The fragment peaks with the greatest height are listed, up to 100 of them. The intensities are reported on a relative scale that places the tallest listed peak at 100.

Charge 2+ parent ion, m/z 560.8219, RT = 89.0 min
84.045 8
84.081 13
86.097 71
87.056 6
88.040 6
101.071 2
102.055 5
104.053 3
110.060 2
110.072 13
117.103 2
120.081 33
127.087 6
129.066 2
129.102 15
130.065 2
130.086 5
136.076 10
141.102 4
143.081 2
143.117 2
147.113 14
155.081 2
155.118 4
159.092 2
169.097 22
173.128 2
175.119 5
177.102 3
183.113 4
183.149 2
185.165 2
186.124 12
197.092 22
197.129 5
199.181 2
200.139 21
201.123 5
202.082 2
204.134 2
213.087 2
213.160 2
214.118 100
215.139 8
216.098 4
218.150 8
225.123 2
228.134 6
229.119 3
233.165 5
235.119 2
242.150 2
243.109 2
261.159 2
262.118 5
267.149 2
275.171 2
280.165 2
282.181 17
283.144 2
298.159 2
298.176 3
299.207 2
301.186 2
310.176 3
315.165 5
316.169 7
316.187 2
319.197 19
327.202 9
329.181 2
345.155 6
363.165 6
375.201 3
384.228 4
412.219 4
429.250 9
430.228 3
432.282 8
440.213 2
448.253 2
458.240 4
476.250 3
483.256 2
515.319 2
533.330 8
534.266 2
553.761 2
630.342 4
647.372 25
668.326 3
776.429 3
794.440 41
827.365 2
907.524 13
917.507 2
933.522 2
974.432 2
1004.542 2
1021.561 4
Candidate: VNIFNTLTAK
Est. probability: 99%
Chemical formula: C51H85N13O15
Error: +0.4 ppm
Explained intensity: 71%
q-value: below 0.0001
Source protein: Vitellogenin domain-containing protein (apobb.1, A0A8C4GX89)
Location: 2880-2889
Measured neutral mass: 1119.629 Da
Fragment matches:
214.118	b2
86.097	imm L/I
794.440	y7
120.081	imm F
647.372	y6
197.092	b2-NH3
200.139	y2-H2O
319.197	y3
129.102	y1-H2O
147.113	y1
84.081	imm K-NH3
907.524	y8
186.124	a2
327.202	b3
218.150	y2
533.330	y5
215.139	internal TL
432.282	y4
228.134	internal NI
363.165	internal FNT
345.155	internal FNT-H2O
87.056	imm N
130.086	y1-NH3
233.165	internal IF-CO
197.129	internal TL-H2O
201.123	y2-NH3
262.118	internal FN
216.098	internal NT
630.342	y6-NH3
1021.561	y9
310.176	b3-NH3
375.201	internal NIF
476.250	internal IFNT
298.176	internal TLT-H2O
430.228	internal NTLT
776.429	y7-H2O
329.181	internal NTL
261.159	internal IF
1004.542	y9-NH3
301.186	y3-H2O
515.319	y5-H2O
316.187	internal TLT
299.207	a3

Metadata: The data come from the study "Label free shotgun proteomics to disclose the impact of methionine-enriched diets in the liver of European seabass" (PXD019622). This one is from Dicentrarchus labrax. Sample details: material: liver; time: 85 days of feeding. The digesting enzyme was trypsin. Data acquired on Q Exactive.